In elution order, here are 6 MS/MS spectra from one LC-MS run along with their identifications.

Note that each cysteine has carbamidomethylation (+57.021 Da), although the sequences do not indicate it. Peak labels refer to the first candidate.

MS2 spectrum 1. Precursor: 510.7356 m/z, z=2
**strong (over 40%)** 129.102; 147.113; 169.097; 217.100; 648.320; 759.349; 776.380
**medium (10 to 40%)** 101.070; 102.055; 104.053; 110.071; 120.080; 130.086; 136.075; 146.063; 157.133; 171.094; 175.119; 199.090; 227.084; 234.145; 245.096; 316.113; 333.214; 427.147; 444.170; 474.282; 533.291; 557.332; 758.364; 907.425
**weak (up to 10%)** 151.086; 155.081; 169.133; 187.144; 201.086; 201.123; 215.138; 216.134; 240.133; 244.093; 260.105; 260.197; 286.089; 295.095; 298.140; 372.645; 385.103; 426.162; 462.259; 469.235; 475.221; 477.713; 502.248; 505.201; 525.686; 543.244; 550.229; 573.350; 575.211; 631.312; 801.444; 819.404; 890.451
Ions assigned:
imm. Q 101.070
imm. E 102.055
imm. M 104.053
y1-H2O 129.102
y1-NH3 130.086
y1 147.113
internal AE 201.086
y2-H2O 216.134
a2 217.100
b2-H2O 227.084
y2 234.145
internal QD 244.093
b2 245.096
internal MQ 260.105
internal DAE 316.113
y3 333.214
internal QDAE 444.170
y4 462.259
y5 533.291
y6 648.320
y7-H2O 758.364
y7-NH3 759.349
y7 776.380
y8 907.425
Assignment: (ac)-AMQDAEVSK (99%)
Explained intensity: 59%
Stretches of unproven order: none

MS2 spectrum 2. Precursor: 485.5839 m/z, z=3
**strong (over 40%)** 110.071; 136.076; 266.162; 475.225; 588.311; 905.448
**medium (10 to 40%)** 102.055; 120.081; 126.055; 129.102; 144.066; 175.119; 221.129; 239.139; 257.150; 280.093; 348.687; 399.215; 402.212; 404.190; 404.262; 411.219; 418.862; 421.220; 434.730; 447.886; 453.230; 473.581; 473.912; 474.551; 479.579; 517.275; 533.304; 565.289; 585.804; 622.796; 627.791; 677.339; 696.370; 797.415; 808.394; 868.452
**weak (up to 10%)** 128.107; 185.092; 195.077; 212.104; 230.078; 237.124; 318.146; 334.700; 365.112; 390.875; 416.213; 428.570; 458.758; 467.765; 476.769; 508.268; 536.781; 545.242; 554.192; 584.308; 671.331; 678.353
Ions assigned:
imm. E 102.055
imm. H 110.071
imm. Y 136.076
a1 144.066
y1 175.119
internal ND 230.078
a2 257.150
internal HK 266.162
internal PGY 318.146
y10+++ 390.875
y3 404.190
y11+++ 428.570
y8++ 453.230
y4 475.225
parent-H2O+++ 479.579
y9-H2O++ 508.268
y9++ 517.275
y10++ 585.804
y5 588.311
y7 808.394
y8 905.448
Assignment: (ac)-EIHKPGYLANDR (99%)
Explained intensity: 51%
Stretches of unproven order: G6-Y7, N10-D11
Apparently also in the isolation window: NPDGGFATYETKR (3+), giving b2 212.104, y3 404.262, y4 533.304, y5 696.370, y6 797.415, y7 868.452

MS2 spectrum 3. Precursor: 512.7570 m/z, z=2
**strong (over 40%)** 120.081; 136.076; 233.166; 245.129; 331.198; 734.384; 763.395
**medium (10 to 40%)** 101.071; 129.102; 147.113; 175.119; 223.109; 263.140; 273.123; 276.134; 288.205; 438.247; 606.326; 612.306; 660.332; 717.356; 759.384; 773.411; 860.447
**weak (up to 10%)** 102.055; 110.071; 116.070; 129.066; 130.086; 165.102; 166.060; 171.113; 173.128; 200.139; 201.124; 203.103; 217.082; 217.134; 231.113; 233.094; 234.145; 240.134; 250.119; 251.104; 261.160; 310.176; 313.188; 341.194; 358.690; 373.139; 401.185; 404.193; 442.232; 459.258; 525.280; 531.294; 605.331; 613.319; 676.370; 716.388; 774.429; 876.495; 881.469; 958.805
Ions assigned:
imm. Q 101.071
a1 116.070
imm. F 120.081
y1-H2O 129.102
y1-NH3 130.086
y1 147.113
y2 234.145
a2 263.140
b2-H2O 273.123
y3-H2O 313.188
y3 331.198
y6-H2O++ 358.690
b3-H2O 401.185
internal QFQ 404.193
y4-NH3 442.232
y4 459.258
y5 606.326
y6-NH3 717.356
y6 734.384
Assignment: (ac)-TFQFQPSK (99%)
Explained intensity: 40%
Stretches of unproven order: T1-F2

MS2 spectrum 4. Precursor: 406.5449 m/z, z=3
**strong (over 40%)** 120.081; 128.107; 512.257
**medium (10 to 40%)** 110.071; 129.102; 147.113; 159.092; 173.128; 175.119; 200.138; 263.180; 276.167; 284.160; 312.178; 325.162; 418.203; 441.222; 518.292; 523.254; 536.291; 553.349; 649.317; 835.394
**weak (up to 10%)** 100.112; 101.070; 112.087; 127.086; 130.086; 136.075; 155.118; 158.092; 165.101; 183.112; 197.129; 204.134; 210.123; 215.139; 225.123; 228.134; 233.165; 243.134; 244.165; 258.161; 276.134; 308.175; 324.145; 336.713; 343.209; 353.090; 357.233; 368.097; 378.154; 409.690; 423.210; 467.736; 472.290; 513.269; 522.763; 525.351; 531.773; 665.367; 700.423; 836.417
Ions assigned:
imm. Q 101.070
imm. H 110.071
imm. R-NH3 112.087
a1 128.107
y1-NH3 158.092
imm. W 159.092
y1 175.119
internal QV-CO 200.138
internal QV 228.134
b2 284.160
y2 312.178
internal WH 324.145
y5++ 325.162
y6-NH3++ 409.690
y6++ 418.203
y3-H2O 423.210
y3 441.222
y7++ 467.736
y4 512.257
y8-H2O++ 522.763
y8-NH3++ 523.254
y5 649.317
y6 835.394
Assignment: (ac)-IQVWHAEHR (99%)
Explained intensity: 58%
Stretches of unproven order: I1-Q2

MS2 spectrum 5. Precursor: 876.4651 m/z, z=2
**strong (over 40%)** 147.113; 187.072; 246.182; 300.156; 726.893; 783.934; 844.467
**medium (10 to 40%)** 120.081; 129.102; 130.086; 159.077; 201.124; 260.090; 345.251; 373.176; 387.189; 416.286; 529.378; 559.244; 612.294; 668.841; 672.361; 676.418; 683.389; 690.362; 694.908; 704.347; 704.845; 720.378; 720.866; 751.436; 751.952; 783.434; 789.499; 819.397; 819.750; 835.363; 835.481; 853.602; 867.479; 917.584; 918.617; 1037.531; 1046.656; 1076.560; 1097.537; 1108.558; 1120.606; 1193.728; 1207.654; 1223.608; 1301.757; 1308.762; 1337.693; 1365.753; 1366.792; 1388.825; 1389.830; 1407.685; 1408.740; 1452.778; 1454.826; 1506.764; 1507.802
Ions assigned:
imm. F 120.081
y1-H2O 129.102
y1-NH3 130.086
y1 147.113
a2 159.077
b2 187.072
internal LS 201.124
y2 246.182
internal SGD 260.090
b3 300.156
y3 345.251
b4 387.189
y4 416.286
y5 529.378
b6 559.244
b11++ 612.294
y6 676.418
y12++ 683.389
b13++ 704.347
b13++ 13C 704.845
y13++ 726.893
y14-CH4SO++ 751.436
y14++ 783.434
y14++ 13C 783.934
y7 789.499
b8 835.363
parent-CH4SO++ 844.467
y8 917.584
y12-CH4SO 1301.757
y12 1365.753
b13 1407.685
y13 1452.778
b14 1506.764
Assignment: GELSGDFEKLM(ox)LAVVK (99%)
Explained intensity: 71%
Stretches of unproven order: G1-E2, G5-D6, F7-E8

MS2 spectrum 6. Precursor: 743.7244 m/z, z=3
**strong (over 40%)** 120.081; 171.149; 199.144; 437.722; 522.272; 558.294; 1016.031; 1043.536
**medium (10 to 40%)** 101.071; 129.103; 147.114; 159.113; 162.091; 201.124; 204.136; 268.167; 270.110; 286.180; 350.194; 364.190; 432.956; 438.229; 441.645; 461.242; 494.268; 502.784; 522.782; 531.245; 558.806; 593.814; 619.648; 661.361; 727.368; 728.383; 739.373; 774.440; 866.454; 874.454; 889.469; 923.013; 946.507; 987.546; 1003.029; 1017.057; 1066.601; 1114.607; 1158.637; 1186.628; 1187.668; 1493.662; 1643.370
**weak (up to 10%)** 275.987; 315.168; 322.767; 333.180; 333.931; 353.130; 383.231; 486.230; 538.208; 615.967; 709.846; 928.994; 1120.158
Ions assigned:
imm. Q 101.071
imm. F 120.081
y1-H2O 129.103
y1 147.114
a1 162.091
internal TV 201.124
y2 204.136
internal PGD 270.110
y3-H2O 315.168
y3 333.180
b5++ 364.190
b6++ 437.722
y4 461.242
b7++ 494.268
y10++ 522.272
b8++ 558.294
b9++ 593.814
y6 661.361
b5 727.368
y7 774.440
b6 874.454
y8 889.469
y9 946.507
b7 987.546
y10 1043.536
b9 1186.628
Assignment: (ac)-FFRPHFLQAPGDLTVQEGK (99%)
Explained intensity: 53%
Stretches of unproven order: F1-H5, T14-V15

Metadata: organism=Homo sapiens. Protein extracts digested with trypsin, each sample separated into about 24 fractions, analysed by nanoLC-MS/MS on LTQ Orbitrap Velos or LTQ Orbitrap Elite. The digesting enzyme was trypsin. Fragmentation = HCD.